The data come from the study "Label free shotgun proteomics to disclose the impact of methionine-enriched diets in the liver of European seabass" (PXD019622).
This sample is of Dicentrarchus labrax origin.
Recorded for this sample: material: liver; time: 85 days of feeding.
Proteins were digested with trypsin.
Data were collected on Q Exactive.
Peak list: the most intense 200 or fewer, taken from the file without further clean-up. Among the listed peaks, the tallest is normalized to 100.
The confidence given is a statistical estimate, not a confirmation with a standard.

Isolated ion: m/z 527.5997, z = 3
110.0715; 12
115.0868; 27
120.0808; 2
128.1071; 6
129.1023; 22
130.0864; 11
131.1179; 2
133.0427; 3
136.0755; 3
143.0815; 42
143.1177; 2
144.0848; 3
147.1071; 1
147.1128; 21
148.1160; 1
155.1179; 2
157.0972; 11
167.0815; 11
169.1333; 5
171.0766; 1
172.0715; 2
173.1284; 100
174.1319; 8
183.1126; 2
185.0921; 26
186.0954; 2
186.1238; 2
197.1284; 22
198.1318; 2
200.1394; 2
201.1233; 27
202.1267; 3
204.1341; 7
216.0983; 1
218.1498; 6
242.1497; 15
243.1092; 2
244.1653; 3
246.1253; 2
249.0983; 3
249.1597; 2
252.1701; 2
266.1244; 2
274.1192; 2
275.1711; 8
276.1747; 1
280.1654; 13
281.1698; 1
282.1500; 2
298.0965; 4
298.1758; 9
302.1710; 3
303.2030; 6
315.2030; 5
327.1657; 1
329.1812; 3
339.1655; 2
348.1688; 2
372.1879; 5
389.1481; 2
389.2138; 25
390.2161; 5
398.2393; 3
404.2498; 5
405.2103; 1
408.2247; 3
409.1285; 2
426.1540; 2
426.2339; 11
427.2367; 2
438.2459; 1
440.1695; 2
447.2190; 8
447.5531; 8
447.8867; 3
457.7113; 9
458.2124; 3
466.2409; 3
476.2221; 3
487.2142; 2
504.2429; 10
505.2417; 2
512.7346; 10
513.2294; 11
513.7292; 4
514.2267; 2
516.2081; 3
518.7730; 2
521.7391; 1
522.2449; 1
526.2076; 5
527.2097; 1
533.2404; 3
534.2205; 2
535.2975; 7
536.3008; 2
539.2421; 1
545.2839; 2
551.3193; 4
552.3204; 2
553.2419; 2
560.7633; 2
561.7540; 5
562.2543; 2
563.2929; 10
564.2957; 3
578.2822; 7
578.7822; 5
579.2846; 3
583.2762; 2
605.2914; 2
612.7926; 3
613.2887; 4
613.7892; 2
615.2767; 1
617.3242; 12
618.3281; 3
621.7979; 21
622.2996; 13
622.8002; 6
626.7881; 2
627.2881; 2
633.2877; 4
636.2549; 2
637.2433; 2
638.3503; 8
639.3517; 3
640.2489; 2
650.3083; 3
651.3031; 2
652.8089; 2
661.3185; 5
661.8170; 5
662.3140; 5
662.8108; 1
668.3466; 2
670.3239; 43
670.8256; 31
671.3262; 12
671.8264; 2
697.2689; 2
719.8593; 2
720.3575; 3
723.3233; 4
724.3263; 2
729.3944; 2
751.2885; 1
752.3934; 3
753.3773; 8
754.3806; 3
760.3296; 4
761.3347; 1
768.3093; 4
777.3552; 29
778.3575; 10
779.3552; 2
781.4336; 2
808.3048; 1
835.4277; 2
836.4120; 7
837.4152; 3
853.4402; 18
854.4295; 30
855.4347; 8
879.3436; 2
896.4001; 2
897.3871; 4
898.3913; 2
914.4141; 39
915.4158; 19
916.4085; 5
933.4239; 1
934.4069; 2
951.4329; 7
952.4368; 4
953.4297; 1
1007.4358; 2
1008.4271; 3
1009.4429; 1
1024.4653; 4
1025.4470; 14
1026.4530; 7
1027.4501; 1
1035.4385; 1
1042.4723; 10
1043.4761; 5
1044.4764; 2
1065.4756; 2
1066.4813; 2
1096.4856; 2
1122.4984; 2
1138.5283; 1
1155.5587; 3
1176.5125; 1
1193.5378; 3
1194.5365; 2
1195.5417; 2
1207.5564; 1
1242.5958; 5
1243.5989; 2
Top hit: AAVPSIQHC(cam)LDNGAK (almost certain)
Mods: carbamidomethylation on C9; Elemental formula: C66H109N21O22S; Mass error: -0.3 ppm; Bond coverage: 13 of 14; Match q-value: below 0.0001; Source protein: Phosphoglycerate kinase (pgk1, A0A8C4IFY6); Organism: Dicentrarchus labrax; Measured neutral mass: 1579.777 Da; Order taken from the database: none
Labelled peaks: 147.1128: y1+, 218.1498: y2+, 275.1711: y3+, 389.2138: y4+, 504.2429: y5+, 617.3242: y6+, 777.3552: y7+, 914.4141: y8+, 457.7113: y8++, 1042.4723: y9+, 521.7391: y9++, 1155.5587: y10+, 578.2822: y10++, 1242.5958: y11+, 621.7979: y11++, 670.3239: y12++, 447.2190: y12+++, 719.8593: y13++, 143.0815: b2+, 242.1497: b3+, 426.2339: b5+, 129.1023: y1-H2O+, 130.0864: y1-NH3+, 200.1394: y2-H2O+, 201.1233: y2-NH3+, 372.1879: y4-NH3+, 487.2142: y5-NH3+, 760.3296: y7-NH3+, 896.4001: y8-H2O+, 897.3871: y8-NH3+, 1024.4653: y9-H2O+, 1025.4470: y9-NH3+, 512.7346: y9-H2O++, 513.2294: y9-NH3++, 1138.5283: y10-NH3+, 612.7926: y11-H2O++, 613.2887: y11-NH3++, 661.3185: y12-H2O++, 408.2247: b5-H2O+, 115.0868: a2+, 398.2393: a5+, 157.0972: internal PS-CO, 167.0815: internal PS-H2O, 169.1333: internal VP-CO, 172.0715: internal NG, 185.0921: internal PS, 197.1284: internal VP, 243.1092: internal NGA, 246.1253: internal C(cam)L-CO, 266.1244: internal QH, 274.1192: internal C(cam)L, 280.1654: internal PSI-H2O, 298.0965: internal HC(cam), 298.1758: internal PSI, 329.1812: internal SIQ, 389.1481: internal C(cam)LD, 426.1540: internal QHC(cam), 466.2409: internal SIQH, 526.2076: internal HC(cam)LD, 539.2421: internal IQHC(cam), 563.2929: internal PSIQH, 723.3233: internal PSIQHC(cam), 110.0715: immonium H, 133.0427: immonium C(cam), 144.0848: b2+ M+1, 148.1160: y1+ M+1, 186.0954: internal PS M+1, 198.1318: internal VP M+1, 202.1267: y2-NH3+ M+1, 276.1747: y3+ M+1, 281.1698: internal PSI-H2O M+1, 390.2161: y4+ M+1, 427.2367: b5+ M+1, 447.5531: y12+++ M+1, 447.8867: y12+++ M+2, 458.2124: y8++ M+1, 505.2417: y5+ M+1, 513.7292: y9-NH3++ M+1, 514.2267: y9-NH3++ M+2, 522.2449: y9++ M+1, 527.2097: internal HC(cam)LD M+1, 564.2957: internal PSIQH M+1, 578.7822: y10++ M+1, 579.2846: y10++ M+2, 613.7892: y11-NH3++ M+1, 618.3281: y6+ M+1, 622.2996: y11++ M+1, 622.8002: y11++ M+2, 661.8170: y12-H2O++ M+1, 662.3140: y12-H2O++ M+2, 662.8108: y12-H2O++ M+3, 670.8256: y12++ M+1, 671.3262: y12++ M+2, 671.8264: y12++ M+3, 720.3575: y13++ M+1, 724.3263: internal PSIQHC(cam) M+1, 761.3347: y7-NH3+ M+1, 778.3575: y7+ M+1, 779.3552: y7+ M+2, 898.3913: y8-NH3+ M+1, 915.4158: y8+ M+1, 1026.4530: y9-NH3+ M+1, 1027.4501: y9-NH3+ M+2, 1043.4761: y9+ M+1, 1044.4764: y9+ M+2, 1243.5989: y11+ M+1